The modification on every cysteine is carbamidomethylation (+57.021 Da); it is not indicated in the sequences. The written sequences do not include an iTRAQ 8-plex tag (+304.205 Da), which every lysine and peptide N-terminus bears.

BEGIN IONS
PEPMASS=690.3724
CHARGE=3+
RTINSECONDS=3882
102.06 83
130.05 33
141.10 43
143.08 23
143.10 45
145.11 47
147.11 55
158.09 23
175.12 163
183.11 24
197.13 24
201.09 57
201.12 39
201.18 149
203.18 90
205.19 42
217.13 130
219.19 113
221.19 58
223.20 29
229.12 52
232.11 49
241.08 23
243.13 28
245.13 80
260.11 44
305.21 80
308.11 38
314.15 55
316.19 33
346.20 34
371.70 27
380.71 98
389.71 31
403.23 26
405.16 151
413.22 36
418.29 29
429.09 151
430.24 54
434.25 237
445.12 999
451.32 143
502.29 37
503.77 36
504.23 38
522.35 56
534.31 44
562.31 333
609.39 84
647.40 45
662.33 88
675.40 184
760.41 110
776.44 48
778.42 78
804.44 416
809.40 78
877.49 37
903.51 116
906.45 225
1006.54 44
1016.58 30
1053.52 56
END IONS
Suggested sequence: EQLEVLFPFCVVER
Certainty: 0.99
Monoisotopic mass: 2068.0970 Da
Intensity explained: 43%
Cleavages seen: 12 of 13
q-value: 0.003
Observed mass: 2068.095 Da
Order taken from the database: V12-E13
Peak assignments: imm(E) 102.06 | y1-NH3 158.09 | y1 175.12 | y4-NH3^2+ 243.13 | cleaved tag 305.21 | y3 403.23 | PFC internal 405.16 | b1 434.25 | y4 502.29 | PFCV internal 504.23 | a2 534.31 | b2 562.31 | a3 647.40 | y5 662.33 | b3 675.40 | a4 776.44 | b4 804.44 | y6 809.40 | b5 903.51 | y7 906.45 | b6 1016.58 | y8 1053.52

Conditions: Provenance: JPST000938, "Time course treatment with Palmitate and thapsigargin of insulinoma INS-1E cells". The material is from Rattus rattus. Conditions of this sample: material: INS-1E insulinoma cells; strain: INS-1E. Protease used: trypsin. Acquisition: HCD on LTQ Orbitrap Velos.